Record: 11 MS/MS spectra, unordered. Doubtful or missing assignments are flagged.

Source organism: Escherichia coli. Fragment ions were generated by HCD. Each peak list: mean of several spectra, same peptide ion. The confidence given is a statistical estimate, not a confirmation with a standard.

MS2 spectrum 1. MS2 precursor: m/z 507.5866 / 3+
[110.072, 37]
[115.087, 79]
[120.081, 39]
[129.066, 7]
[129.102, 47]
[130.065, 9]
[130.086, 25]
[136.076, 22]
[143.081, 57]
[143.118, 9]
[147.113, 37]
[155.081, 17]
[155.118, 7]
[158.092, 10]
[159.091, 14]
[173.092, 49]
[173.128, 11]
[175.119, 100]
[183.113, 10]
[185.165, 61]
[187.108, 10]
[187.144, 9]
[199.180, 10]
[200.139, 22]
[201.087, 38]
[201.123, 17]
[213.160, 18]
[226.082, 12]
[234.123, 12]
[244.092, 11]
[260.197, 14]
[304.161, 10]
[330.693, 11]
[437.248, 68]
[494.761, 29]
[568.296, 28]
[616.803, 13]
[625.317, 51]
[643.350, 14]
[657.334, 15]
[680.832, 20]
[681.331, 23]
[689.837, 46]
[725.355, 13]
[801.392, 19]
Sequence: AAENFDNVTRLDR (prob. 99%)
Cleavages seen: 8 of 12 | Protein: Protein AsmA (asmA, P28249) | Species: Escherichia coli
Fragment annotation: [(175.119, "y1"), (330.693, "y5²⁺"), (437.248, "y7²⁺"), (494.761, "y8²⁺"), (568.296, "y9²⁺"), (625.317, "y10²⁺"), (689.837, "y11²⁺"), (725.355, "y12²⁺"), (143.081, "b2"), (158.092, "y1-NH3"), (643.350, "y5-NH3"), (616.803, "y10-NH3²⁺"), (680.832, "y11-H2O²⁺"), (681.331, "y11-NH3²⁺"), (115.087, "a2"), (173.092, "internal AE-CO"), (173.128, "internal VT-CO"), (183.113, "internal VT-H2O"), (201.087, "internal AE"), (201.123, "internal VT"), (226.082, "internal EN-H2O"), (244.092, "internal EN"), (120.081, "imm. F")]

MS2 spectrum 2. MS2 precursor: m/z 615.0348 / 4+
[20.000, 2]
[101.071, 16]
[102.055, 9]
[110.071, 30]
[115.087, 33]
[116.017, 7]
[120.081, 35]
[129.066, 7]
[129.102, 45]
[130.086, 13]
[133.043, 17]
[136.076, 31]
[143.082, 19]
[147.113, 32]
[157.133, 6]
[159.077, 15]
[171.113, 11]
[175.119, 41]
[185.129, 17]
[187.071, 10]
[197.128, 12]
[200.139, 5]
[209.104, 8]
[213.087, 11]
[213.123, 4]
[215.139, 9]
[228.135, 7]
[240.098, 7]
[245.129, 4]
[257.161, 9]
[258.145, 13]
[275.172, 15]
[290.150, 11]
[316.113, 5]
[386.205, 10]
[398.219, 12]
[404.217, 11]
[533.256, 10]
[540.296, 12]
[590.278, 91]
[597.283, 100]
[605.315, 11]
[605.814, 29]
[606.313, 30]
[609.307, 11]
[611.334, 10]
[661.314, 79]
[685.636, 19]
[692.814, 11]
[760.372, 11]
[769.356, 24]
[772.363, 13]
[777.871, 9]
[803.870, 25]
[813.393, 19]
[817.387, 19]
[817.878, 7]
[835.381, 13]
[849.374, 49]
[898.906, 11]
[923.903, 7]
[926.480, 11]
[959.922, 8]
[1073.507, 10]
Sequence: AAFLHASDIM[+15.9949]PHTEC[+57.0215]VAGEEQK (prob. 99%)
Cleavages seen: 17 of 21 | Protein: Ribonuclease G (rng, P0A9J0) | Species: Escherichia coli
Fragment annotation: [(147.113, "y1"), (275.172, "y2"), (404.217, "y3"), (533.256, "y4"), (590.278, "y5"), (661.314, "y6"), (692.814, "y12²⁺"), (923.903, "y16²⁺"), (685.636, "y18³⁺"), (772.363, "y20³⁺"), (597.283, "y21⁴⁺"), (143.082, "b2"), (290.150, "b3"), (540.296, "b5"), (611.334, "b6"), (813.393, "b8"), (926.480, "b9"), (1073.507, "b10"), (769.356, "b14²⁺"), (849.374, "b15²⁺"), (898.906, "b16²⁺"), (129.102, "y1-H2O"), (130.086, "y1-NH3"), (257.161, "y2-H2O"), (258.145, "y2-NH3"), (386.205, "y3-H2O"), (115.087, "a2"), (129.066, "internal AG"), (159.077, "internal AS"), (171.113, "internal VA"), (187.071, "internal GE"), (209.104, "internal HA"), (228.135, "internal VAG"), (316.113, "internal GEE"), (398.219, "internal FLH"), (101.071, "imm. Q"), (102.055, "imm. E"), (110.071, "imm. H"), (120.081, "imm. F"), (133.043, "imm. C(cam)")]

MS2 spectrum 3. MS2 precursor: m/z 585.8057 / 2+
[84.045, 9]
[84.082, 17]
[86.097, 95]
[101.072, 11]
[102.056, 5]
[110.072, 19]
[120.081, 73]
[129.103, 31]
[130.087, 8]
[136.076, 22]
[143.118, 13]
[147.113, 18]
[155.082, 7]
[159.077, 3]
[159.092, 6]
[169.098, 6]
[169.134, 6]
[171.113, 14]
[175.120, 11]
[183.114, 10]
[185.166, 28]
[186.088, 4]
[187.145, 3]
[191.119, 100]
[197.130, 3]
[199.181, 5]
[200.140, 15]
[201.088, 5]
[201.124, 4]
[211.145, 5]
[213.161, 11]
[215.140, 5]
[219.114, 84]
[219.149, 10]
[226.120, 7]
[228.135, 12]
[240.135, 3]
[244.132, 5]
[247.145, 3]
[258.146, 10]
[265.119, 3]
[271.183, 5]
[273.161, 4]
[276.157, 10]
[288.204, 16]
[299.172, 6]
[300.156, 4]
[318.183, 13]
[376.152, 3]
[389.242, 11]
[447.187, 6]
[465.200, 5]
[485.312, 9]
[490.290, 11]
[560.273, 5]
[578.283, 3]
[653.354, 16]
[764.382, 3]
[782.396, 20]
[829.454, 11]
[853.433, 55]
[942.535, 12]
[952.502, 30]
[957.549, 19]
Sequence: AFVAEYTLEK (prob. 99%)
Cleavages seen: 7 of 9 | Protein: Periplasmic nitrate reductase (napA, P33937) | Species: Escherichia coli
Fragment annotation: [(147.113, "y1"), (276.157, "y2"), (389.242, "y3"), (490.290, "y4"), (653.354, "y5"), (853.433, "y7"), (952.502, "y8"), (219.114, "b2"), (318.183, "b3"), (129.103, "y1-H2O"), (130.087, "y1-NH3"), (258.146, "y2-H2O"), (191.119, "a2"), (143.118, "internal VA-CO"), (171.113, "internal VA"), (187.145, "internal TL-CO"), (197.130, "internal TL-H2O"), (201.088, "internal AE"), (215.140, "internal TL"), (219.149, "internal FV-CO"), (247.145, "internal FV"), (265.119, "internal YT"), (300.156, "internal VAE"), (465.200, "internal AEYT"), (84.045, "imm. E-H2O"), (84.082, "imm. K-NH3"), (86.097, "imm. L/I"), (102.056, "imm. E"), (120.081, "imm. F"), (136.076, "imm. Y")]

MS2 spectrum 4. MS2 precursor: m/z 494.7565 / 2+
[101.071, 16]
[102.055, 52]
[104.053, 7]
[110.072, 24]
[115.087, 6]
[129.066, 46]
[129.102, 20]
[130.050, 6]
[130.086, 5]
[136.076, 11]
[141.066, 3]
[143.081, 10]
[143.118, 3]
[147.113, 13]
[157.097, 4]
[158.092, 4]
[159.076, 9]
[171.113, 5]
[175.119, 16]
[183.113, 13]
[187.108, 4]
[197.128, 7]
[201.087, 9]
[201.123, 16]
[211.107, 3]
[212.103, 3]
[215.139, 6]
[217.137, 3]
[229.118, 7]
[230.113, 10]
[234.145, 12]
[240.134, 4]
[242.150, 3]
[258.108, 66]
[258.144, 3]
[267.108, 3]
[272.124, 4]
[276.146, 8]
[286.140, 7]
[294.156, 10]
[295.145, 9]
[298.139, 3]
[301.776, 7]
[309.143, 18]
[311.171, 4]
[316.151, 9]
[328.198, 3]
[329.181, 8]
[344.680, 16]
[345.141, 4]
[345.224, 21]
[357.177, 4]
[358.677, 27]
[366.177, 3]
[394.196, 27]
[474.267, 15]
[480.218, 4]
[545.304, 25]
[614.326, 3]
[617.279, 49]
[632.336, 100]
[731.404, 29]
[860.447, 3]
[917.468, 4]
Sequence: AGEVSAEGLR (prob. 99%)
Cleavages seen: 8 of 9 | Protein: Iron(III) enterobactin esterase (fes, P13039) | Species: Escherichia coli
Fragment annotation: [(175.119, "y1"), (345.224, "y3"), (474.267, "y4"), (545.304, "y5"), (632.336, "y6"), (731.404, "y7"), (860.447, "y8"), (917.468, "y9"), (129.066, "b2"), (258.108, "b3"), (357.177, "b4"), (158.092, "y1-NH3"), (328.198, "y3-NH3"), (614.326, "y6-H2O"), (101.071, "a2"), (230.113, "a3"), (329.181, "a4"), (141.066, "internal SA-H2O"), (143.118, "internal GL-CO"), (159.076, "internal SA"), (171.113, "internal GL"), (187.108, "internal VS"), (201.087, "internal AE"), (201.123, "internal EV-CO"), (211.107, "internal EV-H2O"), (229.118, "internal EV"), (240.134, "internal VSA-H2O"), (258.144, "internal VSA"), (286.140, "internal GEV"), (298.139, "internal EVS-H2O"), (316.151, "internal EVS"), (345.141, "internal SAEG"), (102.055, "imm. E")]

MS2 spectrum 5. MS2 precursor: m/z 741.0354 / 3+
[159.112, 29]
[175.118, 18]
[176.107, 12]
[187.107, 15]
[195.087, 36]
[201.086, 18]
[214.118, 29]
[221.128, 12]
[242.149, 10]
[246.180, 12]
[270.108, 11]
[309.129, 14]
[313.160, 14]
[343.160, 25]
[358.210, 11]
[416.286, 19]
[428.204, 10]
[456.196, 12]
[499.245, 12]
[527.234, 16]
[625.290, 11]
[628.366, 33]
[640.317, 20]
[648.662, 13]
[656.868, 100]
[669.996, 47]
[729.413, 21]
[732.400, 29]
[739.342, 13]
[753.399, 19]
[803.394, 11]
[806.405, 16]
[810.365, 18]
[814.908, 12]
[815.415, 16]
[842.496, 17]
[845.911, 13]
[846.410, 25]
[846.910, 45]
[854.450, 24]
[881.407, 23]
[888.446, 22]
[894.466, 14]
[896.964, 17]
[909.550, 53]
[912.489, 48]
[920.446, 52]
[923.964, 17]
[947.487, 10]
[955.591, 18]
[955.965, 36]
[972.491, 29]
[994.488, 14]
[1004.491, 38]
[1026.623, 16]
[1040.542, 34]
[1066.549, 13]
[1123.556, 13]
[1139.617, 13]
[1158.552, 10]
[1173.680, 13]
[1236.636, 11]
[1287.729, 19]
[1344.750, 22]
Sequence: AAAPAFSEESIRDAAAM[+15.9949]INAAK (prob. 60%)
Fragment annotation: [(803.394, "y15²⁺"), (846.910, "y16²⁺"), (920.446, "y17²⁺"), (955.965, "y18²⁺"), (1004.491, "y19²⁺"), (669.996, "y19³⁺"), (214.118, "b3"), (814.908, "y16-CH4SO²⁺"), (888.446, "y17-CH4SO²⁺"), (923.964, "y18-CH4SO²⁺"), (972.491, "y19-CH4SO²⁺"), (815.415, "y16-CH4SO²⁺ isotope")]

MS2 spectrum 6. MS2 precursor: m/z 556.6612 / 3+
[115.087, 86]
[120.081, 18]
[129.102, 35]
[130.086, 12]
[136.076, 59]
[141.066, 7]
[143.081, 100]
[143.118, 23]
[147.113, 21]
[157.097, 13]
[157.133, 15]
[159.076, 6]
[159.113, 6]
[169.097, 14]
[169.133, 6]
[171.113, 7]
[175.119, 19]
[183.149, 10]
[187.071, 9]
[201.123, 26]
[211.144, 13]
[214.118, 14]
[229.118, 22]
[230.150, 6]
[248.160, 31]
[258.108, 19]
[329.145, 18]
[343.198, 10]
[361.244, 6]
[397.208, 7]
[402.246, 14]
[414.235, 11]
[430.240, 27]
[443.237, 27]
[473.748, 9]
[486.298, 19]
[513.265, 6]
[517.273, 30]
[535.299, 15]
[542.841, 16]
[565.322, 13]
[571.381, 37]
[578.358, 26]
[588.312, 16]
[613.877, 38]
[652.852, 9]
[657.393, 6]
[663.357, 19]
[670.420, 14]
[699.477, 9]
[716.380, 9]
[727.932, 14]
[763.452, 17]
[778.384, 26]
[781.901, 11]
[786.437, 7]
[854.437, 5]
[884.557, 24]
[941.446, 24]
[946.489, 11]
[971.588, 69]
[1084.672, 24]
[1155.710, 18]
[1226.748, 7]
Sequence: AAADLAAISGQKPLITK (prob. 99%)
Cleavages seen: 13 of 16 | Protein: Large ribosomal subunit protein uL5 (rplE, P62399) | Species: Escherichia coli
Fragment annotation: [(147.113, "y1"), (248.160, "y2"), (361.244, "y3"), (571.381, "y5"), (699.477, "y6"), (884.557, "y8"), (971.588, "y9"), (486.298, "y9²⁺"), (1084.672, "y10"), (542.841, "y10²⁺"), (1155.710, "y11"), (578.358, "y11²⁺"), (1226.748, "y12"), (613.877, "y12²⁺"), (670.420, "y13²⁺"), (727.932, "y14²⁺"), (763.452, "y15²⁺"), (143.081, "b2"), (214.118, "b3"), (329.145, "b4"), (513.265, "b6"), (129.102, "y1-H2O"), (130.086, "y1-NH3"), (230.150, "y2-H2O"), (115.087, "a2"), (159.076, "internal AD-CO"), (183.149, "internal PL-CO"), (187.071, "internal AD"), (201.123, "internal IS"), (211.144, "internal PL"), (229.118, "internal DL"), (258.108, "internal AAD"), (343.198, "internal AAIS")]

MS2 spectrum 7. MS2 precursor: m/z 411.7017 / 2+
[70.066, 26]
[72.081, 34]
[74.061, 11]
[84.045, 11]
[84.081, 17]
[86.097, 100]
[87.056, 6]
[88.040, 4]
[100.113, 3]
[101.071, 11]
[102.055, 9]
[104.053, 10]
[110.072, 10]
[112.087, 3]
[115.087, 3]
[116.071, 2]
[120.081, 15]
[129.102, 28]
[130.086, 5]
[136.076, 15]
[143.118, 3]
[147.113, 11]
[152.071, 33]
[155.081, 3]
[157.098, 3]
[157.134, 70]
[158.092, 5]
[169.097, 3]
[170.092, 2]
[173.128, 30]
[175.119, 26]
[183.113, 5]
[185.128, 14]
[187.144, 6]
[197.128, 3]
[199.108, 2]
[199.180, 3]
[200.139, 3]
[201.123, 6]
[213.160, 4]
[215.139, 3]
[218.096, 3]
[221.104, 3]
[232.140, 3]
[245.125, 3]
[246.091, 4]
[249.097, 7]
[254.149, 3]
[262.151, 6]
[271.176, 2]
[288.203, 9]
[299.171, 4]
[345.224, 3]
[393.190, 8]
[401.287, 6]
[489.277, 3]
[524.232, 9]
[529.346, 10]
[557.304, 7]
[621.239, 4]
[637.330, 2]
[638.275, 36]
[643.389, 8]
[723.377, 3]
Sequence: AINMMSR (prob. 99%)
Cleavages seen: 5 of 6 | Protein: Probable pyruvate-flavodoxin oxidoreductase (ydbK, P52647) | Species: Escherichia coli
Fragment annotation: [(175.119, "y1"), (262.151, "y2"), (393.190, "y3"), (524.232, "y4"), (638.275, "y5"), (185.128, "b2"), (299.171, "b3"), (158.092, "y1-NH3"), (245.125, "y2-NH3"), (157.134, "a2"), (271.176, "a3"), (218.096, "internal NM-CO"), (246.091, "internal NM"), (86.097, "imm. L/I"), (87.056, "imm. N"), (104.053, "imm. M"), (112.087, "imm. R-NH3")]

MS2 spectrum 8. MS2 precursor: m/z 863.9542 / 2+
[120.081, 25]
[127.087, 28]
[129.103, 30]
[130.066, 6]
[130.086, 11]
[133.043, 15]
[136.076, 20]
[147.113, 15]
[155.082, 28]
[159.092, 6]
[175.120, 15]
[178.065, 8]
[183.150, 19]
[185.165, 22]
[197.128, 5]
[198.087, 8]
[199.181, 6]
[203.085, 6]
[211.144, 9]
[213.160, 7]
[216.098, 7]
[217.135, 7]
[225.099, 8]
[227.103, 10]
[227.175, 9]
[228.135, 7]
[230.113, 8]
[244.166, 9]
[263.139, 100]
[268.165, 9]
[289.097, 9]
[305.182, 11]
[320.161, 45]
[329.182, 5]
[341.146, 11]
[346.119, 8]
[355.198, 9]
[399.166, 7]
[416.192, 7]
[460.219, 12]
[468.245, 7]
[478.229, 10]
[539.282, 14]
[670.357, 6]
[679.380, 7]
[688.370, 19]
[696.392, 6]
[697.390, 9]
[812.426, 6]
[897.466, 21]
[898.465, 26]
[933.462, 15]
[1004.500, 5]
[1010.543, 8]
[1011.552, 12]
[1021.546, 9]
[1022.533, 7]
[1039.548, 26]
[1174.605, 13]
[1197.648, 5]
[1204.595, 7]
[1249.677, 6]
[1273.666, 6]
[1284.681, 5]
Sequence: AGTPEKLDLNPIGTGPF (prob. 90%)
Cleavages seen: 7 of 16 | Protein: Dipeptide-binding protein (dppA, P23847) | Species: Escherichia coli
Fragment annotation: [(263.139, "y2"), (320.161, "y3"), (478.229, "y5"), (688.370, "y7"), (230.113, "b3"), (697.390, "b7"), (812.426, "b8"), (1039.548, "b10"), (1249.677, "b12"), (460.219, "y5-H2O"), (670.357, "y7-H2O"), (898.465, "y9-NH3"), (679.380, "b7-H2O"), (1021.546, "b10-H2O"), (1022.533, "b10-NH3"), (1011.552, "a10"), (127.087, "internal GP-CO"), (155.082, "internal GP"), (183.150, "internal PI-CO"), (198.087, "internal GTG-H2O"), (211.144, "internal PI"), (216.098, "internal GTG"), (227.103, "internal PE"), (228.135, "internal LN"), (268.165, "internal PIG"), (329.182, "internal IGTG"), (355.198, "internal PEK"), (696.392, "internal PEKLDL"), (120.081, "imm. F")]

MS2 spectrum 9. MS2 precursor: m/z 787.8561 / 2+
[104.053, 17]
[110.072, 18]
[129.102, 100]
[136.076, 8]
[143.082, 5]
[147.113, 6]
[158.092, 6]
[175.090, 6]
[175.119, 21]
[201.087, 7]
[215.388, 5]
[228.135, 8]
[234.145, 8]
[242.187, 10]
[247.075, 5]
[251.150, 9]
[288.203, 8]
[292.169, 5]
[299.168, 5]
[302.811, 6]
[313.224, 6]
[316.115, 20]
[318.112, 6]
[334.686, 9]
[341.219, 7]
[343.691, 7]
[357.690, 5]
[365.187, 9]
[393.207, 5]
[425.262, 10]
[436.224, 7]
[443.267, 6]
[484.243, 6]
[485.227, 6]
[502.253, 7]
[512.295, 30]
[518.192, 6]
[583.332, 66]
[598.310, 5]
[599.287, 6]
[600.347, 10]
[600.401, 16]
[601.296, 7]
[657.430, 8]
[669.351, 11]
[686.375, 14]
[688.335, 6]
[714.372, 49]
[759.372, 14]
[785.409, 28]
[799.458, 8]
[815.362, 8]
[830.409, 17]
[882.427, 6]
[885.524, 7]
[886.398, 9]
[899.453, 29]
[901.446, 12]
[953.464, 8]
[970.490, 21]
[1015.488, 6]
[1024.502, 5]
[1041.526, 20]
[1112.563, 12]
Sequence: AEDM[+15.9949]AAANAMASHLR (prob. 99%)
Cleavages seen: 13 of 14 | Protein: Cysteine--tRNA ligase (cysS, P21888) | Species: Escherichia coli
Fragment annotation: [(175.119, "y1"), (288.203, "y2"), (425.262, "y3"), (512.295, "y4"), (583.332, "y5"), (714.372, "y6"), (785.409, "y7"), (393.207, "y7²⁺"), (899.453, "y8"), (970.490, "y9"), (1041.526, "y10"), (1112.563, "y11"), (201.087, "b2"), (316.115, "b3"), (158.092, "y1-NH3"), (882.427, "y8-NH3"), (953.464, "y9-NH3"), (1024.502, "y10-NH3"), (143.082, "internal AA"), (251.150, "internal HL"), (104.053, "imm. M"), (110.072, "imm. H")]

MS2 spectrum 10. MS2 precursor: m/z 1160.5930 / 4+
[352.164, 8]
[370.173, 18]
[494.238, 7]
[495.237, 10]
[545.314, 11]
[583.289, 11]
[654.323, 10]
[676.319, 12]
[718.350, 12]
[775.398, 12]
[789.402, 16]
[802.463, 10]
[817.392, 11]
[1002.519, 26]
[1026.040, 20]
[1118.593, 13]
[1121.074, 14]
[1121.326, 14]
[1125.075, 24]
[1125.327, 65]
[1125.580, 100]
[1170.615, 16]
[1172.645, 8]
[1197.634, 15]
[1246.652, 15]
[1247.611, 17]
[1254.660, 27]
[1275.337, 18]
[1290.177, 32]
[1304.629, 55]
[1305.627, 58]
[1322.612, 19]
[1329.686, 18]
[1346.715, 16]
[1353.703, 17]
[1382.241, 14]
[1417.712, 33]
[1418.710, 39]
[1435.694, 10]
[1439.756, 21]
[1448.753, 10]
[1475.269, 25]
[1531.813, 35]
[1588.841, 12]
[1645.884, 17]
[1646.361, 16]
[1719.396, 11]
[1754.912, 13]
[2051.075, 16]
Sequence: AAPGSQAAYSNLAFDLLADALANASGKPYTQLFEEQITRPLGMK (prob. 90%)
Cleavages seen: 21 of 43 | Protein: D-alanyl-D-alanine-carboxypeptidase/endopeptidase AmpH (ampH, P0AD70) | Species: Escherichia coli
Fragment annotation: [(545.314, "y5"), (802.463, "y7"), (1172.645, "y10"), (1448.753, "y12"), (2051.075, "y17"), (1026.040, "y17²⁺"), (1118.593, "y19²⁺"), (1197.634, "y21²⁺"), (1254.660, "y22²⁺"), (1290.177, "y23²⁺"), (1346.715, "y24²⁺"), (1382.241, "y25²⁺"), (1439.756, "y26²⁺"), (1475.269, "y27²⁺"), (1531.813, "y28²⁺"), (1645.884, "y30²⁺"), (1719.396, "y31²⁺"), (1754.912, "y32²⁺"), (1125.075, "y42⁴⁺"), (583.289, "b7"), (654.323, "b8"), (817.392, "b9"), (494.238, "b6-H2O"), (789.402, "a9"), (370.173, "internal PGSQ"), (1125.327, "y42⁴⁺ isotope"), (1125.580, "y42⁴⁺ 2nd isotope"), (1646.361, "y30²⁺ isotope")]

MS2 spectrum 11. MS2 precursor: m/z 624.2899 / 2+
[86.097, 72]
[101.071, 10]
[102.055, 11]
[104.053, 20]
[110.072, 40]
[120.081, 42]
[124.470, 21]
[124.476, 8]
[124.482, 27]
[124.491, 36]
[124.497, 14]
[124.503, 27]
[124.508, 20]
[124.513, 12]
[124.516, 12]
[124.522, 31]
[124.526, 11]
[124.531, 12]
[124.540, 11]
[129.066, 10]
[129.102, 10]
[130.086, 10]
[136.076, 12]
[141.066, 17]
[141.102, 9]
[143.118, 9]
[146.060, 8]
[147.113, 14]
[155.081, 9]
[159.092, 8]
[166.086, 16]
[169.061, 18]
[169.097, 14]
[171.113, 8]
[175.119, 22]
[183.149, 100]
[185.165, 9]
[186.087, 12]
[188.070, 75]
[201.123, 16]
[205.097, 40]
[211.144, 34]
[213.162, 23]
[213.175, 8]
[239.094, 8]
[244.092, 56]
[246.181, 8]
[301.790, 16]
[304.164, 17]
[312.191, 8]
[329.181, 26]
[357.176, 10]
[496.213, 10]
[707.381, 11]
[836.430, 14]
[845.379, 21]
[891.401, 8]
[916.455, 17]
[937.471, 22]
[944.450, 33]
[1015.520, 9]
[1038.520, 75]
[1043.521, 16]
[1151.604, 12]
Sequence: AGDIVGEHTAMF (prob. 90%)
Cleavages seen: 4 of 11 | Protein: 4-hydroxy-tetrahydrodipicolinate reductase (dapB, P04036) | Species: Escherichia coli
Fragment annotation: [(166.086, "y1"), (891.401, "y8"), (129.066, "b2"), (244.092, "b3"), (357.176, "b4"), (101.071, "a2"), (329.181, "a4"), (86.097, "imm. L/I"), (102.055, "imm. E"), (104.053, "imm. M"), (110.072, "imm. H"), (120.081, "imm. F")]